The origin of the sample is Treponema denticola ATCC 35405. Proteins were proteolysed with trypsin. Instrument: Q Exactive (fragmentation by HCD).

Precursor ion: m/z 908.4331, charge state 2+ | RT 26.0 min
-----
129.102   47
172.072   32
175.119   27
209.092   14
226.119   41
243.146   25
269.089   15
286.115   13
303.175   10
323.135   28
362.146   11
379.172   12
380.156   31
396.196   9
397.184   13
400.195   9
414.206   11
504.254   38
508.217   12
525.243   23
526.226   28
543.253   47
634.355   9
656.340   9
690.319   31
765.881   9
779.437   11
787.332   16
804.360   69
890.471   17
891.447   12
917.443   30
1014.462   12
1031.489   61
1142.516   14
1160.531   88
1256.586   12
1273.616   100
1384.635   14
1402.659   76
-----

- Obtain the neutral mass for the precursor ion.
  1814.852 Da, from (m/z − 1.00728) × 2.

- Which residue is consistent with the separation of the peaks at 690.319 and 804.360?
  It works out to 114.041, which fits asparagine (N) (residue mass 114.043).

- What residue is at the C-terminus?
  Arginine, written R.

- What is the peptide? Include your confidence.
  GNNKEIENINGESNQR
Assignment confidence: near certain

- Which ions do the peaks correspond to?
  172.072 = b(2), 175.119 = y(1), 243.146 = int NK, 269.089 = b(3)-NH3, 286.115 = b(3), 303.175 = y(2), 396.196 = b(4)-H2O, 397.184 = b(4)-NH3, 400.195 = y(3)-NH3, 414.206 = b(4), 504.254 = y(4), 525.243 = b(5)-H2O, 526.226 = b(5)-NH3, 543.253 = b(5), 656.340 = b(6), 690.319 = y(6), 765.881 = y(13)^2+, 787.332 = y(7)-NH3, 804.360 = y(7), 917.443 = y(8), 1014.462 = y(9)-NH3, 1031.489 = y(9), 1142.516 = y(10)-H2O, 1160.531 = y(10), 1256.586 = y(11)-NH3, 1273.616 = y(11), 1384.635 = y(12)-H2O, 1402.659 = y(12)

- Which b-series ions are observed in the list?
  b2, b3, b4, b5 and b6.

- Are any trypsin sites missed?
  Missed sites: 1, after K4.

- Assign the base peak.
  m/z 1273.616: y(11), the last 11 residues (IENINGESNQR), charge 1+.